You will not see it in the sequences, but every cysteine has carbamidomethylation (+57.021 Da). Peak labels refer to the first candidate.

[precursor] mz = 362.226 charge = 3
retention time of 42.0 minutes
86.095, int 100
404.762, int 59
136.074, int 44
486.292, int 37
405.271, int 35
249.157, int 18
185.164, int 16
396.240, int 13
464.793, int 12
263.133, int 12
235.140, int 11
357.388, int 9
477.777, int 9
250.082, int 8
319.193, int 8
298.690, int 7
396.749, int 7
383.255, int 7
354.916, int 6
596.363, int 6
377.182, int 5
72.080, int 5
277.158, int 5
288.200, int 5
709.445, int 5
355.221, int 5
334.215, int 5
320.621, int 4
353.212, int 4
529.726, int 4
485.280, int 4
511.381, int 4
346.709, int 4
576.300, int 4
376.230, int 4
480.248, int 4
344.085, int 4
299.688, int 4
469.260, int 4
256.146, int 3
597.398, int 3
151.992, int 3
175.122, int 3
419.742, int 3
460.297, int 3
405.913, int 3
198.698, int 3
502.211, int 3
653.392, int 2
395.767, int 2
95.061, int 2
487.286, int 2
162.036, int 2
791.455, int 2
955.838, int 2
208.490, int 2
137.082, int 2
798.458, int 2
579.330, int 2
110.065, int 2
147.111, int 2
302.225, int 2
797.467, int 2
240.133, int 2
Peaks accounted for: y1 = 175.122; y2 = 288.200; y4 = 596.363; y4(2+) = 298.690; y5 = 709.445; y5(2+) = 355.221; y6(2+) = 404.762; y7(2+) = 486.292; b2 = 277.158; b3 = 376.230; b6 = 797.467; y4-17 = 579.330; y5-17(2+) = 346.709; y7-17(2+) = 477.777; a2 = 249.157; imm. V = 72.080; imm. L/I = 86.095; imm. Y = 136.074
Assignment: LYVIHK(+43.01)LR
Conf.: 85%
Elemental formula: C51H85N15O11
Monoisotopic mass: 1083.6553 Da
Matched intensity: 57%
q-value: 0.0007
Observed mass: 1083.656 Da
Residues the ladder does not order: H5-K6

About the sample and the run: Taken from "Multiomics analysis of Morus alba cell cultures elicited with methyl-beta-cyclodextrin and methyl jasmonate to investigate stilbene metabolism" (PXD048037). Organism of origin: Morus alba. Conditions of this sample: material: suspension culture cells; extract: total protein, phenol extraction, tryptic digest. Proteolysis was carried out with trypsin. Peptides were fragmented with CID and the spectra were recorded on 6550 iFunnel Q-TOF LC/MS.